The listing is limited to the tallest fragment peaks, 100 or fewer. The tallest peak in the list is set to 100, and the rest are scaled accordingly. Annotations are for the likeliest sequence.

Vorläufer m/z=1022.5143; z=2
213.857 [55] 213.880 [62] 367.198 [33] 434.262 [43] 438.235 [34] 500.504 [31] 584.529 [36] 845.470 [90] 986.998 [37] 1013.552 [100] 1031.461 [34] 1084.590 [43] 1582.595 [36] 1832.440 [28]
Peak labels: y3 434.26, y7 845.47, y9 1013.55, y10 1084.59, y19++ 987.00, b4 367.20, b5 438.24, b11 1031.46
Best candidate: APPTAC[Carbamidomethyl]YAGAAPAPSQVK[Lactyl]SK
Reliability: doubtful
Could also be: APPTAC[Carbamidomethyl]YAGAAPAPSQVKSK[Lactyl] (doubtful)
Localization is not certain.
Measured neutral mass: 2043.014 Da

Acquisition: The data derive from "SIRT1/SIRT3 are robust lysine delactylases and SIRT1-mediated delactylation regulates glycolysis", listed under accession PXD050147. The sample analysed here came from Homo sapiens. Sample details: strain: HepG2; material: cells; health: hepatoblastoma; genotype: SIRT1 knockout; extract: lysine lactylation peptide enrichment (pan anti-Kla). The peptides result from digestion with trypsin. Fragmentation by HCD; spectra measured on Q Exactive HF.